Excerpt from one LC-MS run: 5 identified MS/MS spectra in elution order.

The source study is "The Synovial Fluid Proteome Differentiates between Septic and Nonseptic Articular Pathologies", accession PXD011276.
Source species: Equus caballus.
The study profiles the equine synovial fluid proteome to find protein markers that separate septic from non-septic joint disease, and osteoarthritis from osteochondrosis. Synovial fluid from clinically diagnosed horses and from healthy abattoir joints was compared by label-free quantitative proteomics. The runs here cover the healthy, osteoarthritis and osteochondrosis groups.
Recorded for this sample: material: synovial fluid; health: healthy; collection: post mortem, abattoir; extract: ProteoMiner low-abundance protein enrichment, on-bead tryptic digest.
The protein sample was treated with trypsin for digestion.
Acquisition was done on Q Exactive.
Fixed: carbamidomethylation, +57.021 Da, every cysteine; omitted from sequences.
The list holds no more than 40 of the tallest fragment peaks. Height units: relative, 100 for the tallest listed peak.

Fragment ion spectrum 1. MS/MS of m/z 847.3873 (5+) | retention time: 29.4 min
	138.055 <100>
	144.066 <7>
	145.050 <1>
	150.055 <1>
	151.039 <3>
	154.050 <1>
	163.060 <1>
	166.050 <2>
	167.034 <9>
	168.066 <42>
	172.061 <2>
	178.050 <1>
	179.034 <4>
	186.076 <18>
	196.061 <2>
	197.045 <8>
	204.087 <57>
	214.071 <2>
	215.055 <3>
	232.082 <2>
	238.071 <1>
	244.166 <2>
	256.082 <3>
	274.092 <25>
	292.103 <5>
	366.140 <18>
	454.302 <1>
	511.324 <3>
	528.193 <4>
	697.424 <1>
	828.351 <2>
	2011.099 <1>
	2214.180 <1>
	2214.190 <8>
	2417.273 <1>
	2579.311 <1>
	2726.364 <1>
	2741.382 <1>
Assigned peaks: 244.166 = y2 +PK; 454.302 = y4 +PL; 511.324 = y5 +G; 697.424 = y7 +SV; 138.055 = HexNAc fragment; 144.066 = HexNAc fragment; 168.066 = HexNAc-2H2O; 186.076 = HexNAc-H2O; 204.087 = HexNAc; 274.092 = NeuAc-H2O; 292.103 = NeuAc; 366.140 = HexHexNAc; 528.193 = Hex2HexNAc; 2011.099 = Y0; 2214.190 = Y1; 2417.273 = Y2; 2579.311 = Y3; 2741.382 = Y4
What it could be:
* KLHINHNNLTESVGPLPK carrying about 2222 Da of N-glycan of unsettled composition (0.90)
Measured neutral mass: 4231.900 Da

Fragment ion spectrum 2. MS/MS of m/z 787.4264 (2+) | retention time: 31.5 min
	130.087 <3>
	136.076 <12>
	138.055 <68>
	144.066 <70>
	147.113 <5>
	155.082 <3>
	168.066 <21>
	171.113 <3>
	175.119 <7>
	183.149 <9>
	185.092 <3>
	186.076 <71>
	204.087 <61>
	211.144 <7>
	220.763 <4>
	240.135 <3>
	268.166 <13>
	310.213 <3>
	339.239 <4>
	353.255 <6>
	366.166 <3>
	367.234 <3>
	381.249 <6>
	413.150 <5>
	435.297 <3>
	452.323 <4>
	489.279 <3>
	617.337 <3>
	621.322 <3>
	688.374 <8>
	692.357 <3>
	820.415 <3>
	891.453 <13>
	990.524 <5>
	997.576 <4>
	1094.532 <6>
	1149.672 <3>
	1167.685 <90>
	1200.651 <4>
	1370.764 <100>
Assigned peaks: 175.119 = y1 +R; 489.279 = y5; 617.337 = y6 +Q; 688.374 = y7 +A; 997.576 = y10 +PLV; 171.113 = b2 +LG; 268.166 = b3 +P; 381.249 = b4 +L; 353.255 = a4; 138.055 = HexNAc fragment; 144.066 = HexNAc fragment; 168.066 = HexNAc-2H2O; 186.076 = HexNAc-H2O; 204.087 = HexNAc; 1167.685 = Y0; 1370.764 = Y1; 155.082 = internal GP; 183.149 = internal PL-CO; 211.144 = internal PL; 310.213 = internal PLV; 367.234 = internal GPLV
What it could be:
* LGPLVAQAAT[+406.1587]AR (0.90)
Molecular formula: C67H116N18O25
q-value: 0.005
Measured neutral mass: 1572.838 Da
Order taken from the database: L1-G2, A8-A11

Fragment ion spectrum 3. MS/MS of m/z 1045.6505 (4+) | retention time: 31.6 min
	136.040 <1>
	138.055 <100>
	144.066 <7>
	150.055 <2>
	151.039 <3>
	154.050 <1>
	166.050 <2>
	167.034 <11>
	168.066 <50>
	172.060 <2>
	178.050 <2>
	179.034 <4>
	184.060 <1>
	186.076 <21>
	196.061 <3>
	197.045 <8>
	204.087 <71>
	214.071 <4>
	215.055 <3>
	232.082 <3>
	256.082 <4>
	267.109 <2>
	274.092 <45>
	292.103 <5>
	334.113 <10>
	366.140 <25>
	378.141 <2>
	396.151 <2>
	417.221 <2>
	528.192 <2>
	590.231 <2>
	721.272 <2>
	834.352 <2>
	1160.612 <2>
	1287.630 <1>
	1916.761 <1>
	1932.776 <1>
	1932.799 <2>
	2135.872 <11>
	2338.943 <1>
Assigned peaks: 417.221 = y4; 267.109 = b2 +HE; 396.151 = b3 +E; 590.231 = b5 +GH; 721.272 = b6 +M; 834.352 = b7 +L; 378.141 = b3-H2O; 138.055 = HexNAc fragment; 144.066 = HexNAc fragment; 168.066 = HexNAc-2H2O; 186.076 = HexNAc-H2O; 204.087 = HexNAc; 274.092 = NeuAc-H2O; 292.103 = NeuAc; 366.140 = HexHexNAc; 528.192 = Hex2HexNAc; 1932.799 = Y0; 2135.872 = Y1; 2338.943 = Y2
What it could be:
* HEEGHMLN[+2245.7990]CTCFGQGR isolated at M+1 (0.90)
Molecular formula: C163H256N34O87S3
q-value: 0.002
Measured neutral mass: 4178.573 Da (M+1 peak)
Order taken from the database: H1-E2, G4-H5, N8-F12, G13-R16

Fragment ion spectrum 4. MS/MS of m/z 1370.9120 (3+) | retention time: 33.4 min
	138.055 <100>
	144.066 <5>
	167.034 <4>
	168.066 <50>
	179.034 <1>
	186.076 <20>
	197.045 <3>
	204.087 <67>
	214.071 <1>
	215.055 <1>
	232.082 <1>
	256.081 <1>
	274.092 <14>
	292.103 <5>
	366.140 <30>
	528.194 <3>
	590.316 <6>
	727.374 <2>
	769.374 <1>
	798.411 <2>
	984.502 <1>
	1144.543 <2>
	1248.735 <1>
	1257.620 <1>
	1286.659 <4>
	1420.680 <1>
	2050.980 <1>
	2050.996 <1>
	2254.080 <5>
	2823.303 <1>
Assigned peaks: 590.316 = y6; 727.374 = y7 +H; 798.411 = y8 +A; 984.502 = y10 +SV; 1144.543 = y11 +C; 1257.620 = y12 +I; 1420.680 = y13 +Y; 138.055 = HexNAc fragment; 144.066 = HexNAc fragment; 168.066 = HexNAc-2H2O; 186.076 = HexNAc-H2O; 204.087 = HexNAc; 274.092 = NeuAc-H2O; 292.103 = NeuAc; 366.140 = HexHexNAc; 528.194 = Hex2HexNAc; 2050.980 = Y0; 2254.080 = Y1
What it could be:
* SSLNQTYICSVAHPASSTK plus an N-glycan near 2060 Da; its composition is open (0.90)
Measured neutral mass: 4109.714 Da

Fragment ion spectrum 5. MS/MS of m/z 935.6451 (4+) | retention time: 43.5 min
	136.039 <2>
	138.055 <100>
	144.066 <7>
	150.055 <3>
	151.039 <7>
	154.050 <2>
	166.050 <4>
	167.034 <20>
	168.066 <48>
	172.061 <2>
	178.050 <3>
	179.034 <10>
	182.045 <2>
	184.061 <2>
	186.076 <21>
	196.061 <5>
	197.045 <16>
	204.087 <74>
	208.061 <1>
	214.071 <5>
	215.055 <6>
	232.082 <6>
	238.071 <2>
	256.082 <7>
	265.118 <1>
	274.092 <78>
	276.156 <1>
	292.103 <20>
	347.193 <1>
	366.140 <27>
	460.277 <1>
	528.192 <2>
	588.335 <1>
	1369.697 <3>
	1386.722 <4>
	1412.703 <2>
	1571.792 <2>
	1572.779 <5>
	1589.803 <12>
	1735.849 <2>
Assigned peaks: 276.156 = y2 +EK; 347.193 = y3 +A; 460.277 = y4 +L; 588.335 = y5 +Q; 138.055 = HexNAc fragment; 144.066 = HexNAc fragment; 168.066 = HexNAc-2H2O; 186.076 = HexNAc-H2O; 204.087 = HexNAc; 274.092 = NeuAc-H2O; 292.103 = NeuAc; 366.140 = HexHexNAc; 528.192 = Hex2HexNAc; 1386.722 = Y0; 1589.803 = Y1; 1735.849 = Y1+Fuc
What it could be:
* QELN[+2350.8304]NSLQLAEK isolated at M+2 (0.90)
Molecular formula: C148H245N23O87
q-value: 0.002
Measured neutral mass: 3738.551 Da (M+2 peak)
Order taken from the database: Q1-L7, E11-K12